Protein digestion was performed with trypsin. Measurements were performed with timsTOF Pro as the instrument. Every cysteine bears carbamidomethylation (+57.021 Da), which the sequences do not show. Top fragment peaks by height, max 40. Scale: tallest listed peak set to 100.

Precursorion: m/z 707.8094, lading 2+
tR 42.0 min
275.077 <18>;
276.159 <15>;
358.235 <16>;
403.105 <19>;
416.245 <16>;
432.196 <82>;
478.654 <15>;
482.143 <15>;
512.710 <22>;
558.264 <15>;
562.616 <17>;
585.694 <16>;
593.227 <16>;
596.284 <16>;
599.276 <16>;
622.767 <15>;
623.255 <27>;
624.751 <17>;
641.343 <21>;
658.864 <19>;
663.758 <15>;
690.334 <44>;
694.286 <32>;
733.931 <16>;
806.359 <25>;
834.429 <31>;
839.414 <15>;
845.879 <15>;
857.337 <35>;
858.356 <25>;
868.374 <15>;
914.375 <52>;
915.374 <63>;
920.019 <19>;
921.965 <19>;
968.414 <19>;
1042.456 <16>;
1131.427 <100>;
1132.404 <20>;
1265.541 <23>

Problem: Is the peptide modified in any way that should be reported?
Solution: No, none to report.

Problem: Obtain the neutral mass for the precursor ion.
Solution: 1413.604 Da, where the mass equals 2 times (m/z − 1.00728).

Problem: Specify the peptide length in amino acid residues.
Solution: 12 residues.

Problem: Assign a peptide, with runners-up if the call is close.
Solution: GIIGCGYFDPCR [confident]

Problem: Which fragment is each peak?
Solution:
275.077,int GCG
432.196,y3
558.264,b6
622.767,y10^2+
694.286,y5
857.337,y6
914.375,y7
1131.427,y9